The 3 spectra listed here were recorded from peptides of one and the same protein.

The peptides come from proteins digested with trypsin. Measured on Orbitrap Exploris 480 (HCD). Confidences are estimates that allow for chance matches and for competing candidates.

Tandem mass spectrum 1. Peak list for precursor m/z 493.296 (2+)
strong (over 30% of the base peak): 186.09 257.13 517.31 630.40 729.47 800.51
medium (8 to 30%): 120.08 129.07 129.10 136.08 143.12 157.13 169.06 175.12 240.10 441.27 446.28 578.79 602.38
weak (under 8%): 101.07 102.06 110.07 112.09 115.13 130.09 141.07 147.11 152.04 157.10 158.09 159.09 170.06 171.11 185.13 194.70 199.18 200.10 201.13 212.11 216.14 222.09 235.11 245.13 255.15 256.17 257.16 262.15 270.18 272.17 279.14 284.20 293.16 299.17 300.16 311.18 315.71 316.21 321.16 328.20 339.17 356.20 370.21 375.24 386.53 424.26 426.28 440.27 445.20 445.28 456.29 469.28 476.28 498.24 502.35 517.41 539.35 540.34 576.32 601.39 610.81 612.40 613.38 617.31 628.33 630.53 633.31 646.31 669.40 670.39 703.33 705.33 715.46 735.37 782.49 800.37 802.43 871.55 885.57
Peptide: GQAVLAALSR (99%)
Labelled peaks: y1+ at 175.12, y2+ at 262.15, y3+ at 375.24, y4+ at 446.28, y5+ at 517.31, y6+ at 630.40, y6++ at 315.71, y7+ at 729.47, y8+ at 800.51, b2+ at 186.09, b3+ at 257.13, b4+ at 356.20, b5+ at 469.28, y2-NH3+ at 245.13, y8-H2O+ at 782.49, b2-NH3+ at 169.06, b3-NH3+ at 240.10, b4-NH3+ at 339.17, a2+ at 158.09, a4+ at 328.20, int(AV-CO) at 143.12, int(LA-CO) at 157.13, int(AV) at 171.11, int(LA) at 185.13, int(QA) at 200.10, int(LS) at 201.13, int(LAA) at 256.17, int(AVL) at 284.20, int(QAV) at 299.17, immonium Q at 101.07, immonium R-NH3 at 112.09

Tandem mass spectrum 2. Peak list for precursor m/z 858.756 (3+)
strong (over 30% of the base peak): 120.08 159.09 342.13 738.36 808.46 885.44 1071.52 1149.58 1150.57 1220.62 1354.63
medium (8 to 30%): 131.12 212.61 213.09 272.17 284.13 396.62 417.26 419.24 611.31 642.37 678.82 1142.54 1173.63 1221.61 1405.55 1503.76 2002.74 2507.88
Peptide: FIRPFFPEDAPDAWFSTMFPR (99%)
Labelled peaks: y2+ at 272.17, y3+ at 419.24, y6+ at 738.36, y7+ at 885.44, y8+ at 1071.52, y9+ at 1142.54, y11+ at 1354.63, b3+ at 417.26, b6+ at 808.46, b9+ at 1149.58, b10+ at 1220.62, b13+ at 1503.76, int(PD) at 213.09, int(DAP) at 284.13, int(PED) at 342.13, immonium F at 120.08, immonium W at 159.09

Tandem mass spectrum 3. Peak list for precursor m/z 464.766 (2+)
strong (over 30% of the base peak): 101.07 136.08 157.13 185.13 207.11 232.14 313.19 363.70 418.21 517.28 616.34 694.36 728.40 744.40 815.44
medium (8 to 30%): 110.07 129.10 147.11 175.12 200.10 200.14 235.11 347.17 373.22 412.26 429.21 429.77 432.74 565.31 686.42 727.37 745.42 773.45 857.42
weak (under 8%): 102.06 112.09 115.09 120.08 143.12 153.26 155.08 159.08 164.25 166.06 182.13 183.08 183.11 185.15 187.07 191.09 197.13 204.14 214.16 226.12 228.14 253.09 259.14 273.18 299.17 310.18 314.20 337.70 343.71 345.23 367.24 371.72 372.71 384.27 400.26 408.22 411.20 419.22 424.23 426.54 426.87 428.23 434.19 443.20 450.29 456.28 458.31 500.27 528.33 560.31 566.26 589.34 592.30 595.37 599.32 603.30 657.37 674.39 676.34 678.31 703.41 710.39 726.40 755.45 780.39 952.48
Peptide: IAQVVADGR (99%)
Labelled peaks: y1+ at 175.12, y2+ at 232.14, y3+ at 347.17, y4+ at 418.21, y5+ at 517.28, y5++ at 259.14, y6+ at 616.34, y7+ at 744.40, y7++ at 372.71, y8+ at 815.44, y8++ at 408.22, b2+ at 185.13, b3+ at 313.19, b4+ at 412.26, y6-NH3+ at 599.32, y7-NH3+ at 727.37, y7-H2O++ at 363.70, a2+ at 157.13, a4+ at 384.27, int(AQ) at 200.10, int(QV-CO) at 200.14, int(QV) at 228.14, int(AQV) at 299.17, immonium Q at 101.07, immonium R-NH3 at 112.09

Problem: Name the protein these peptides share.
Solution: Protoporphyrinogen oxidase (C3Y92_18930, A0A4P6I568, Solidesulfovibrio carbinolicus).

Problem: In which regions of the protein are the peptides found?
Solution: GQAVLAALSR (190-199), IAQVVADGR (245-253), FIRPFFPEDAPDAWFSTMFPR (687-707).

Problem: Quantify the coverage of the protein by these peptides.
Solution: 40 of the 795 residues, or 5%.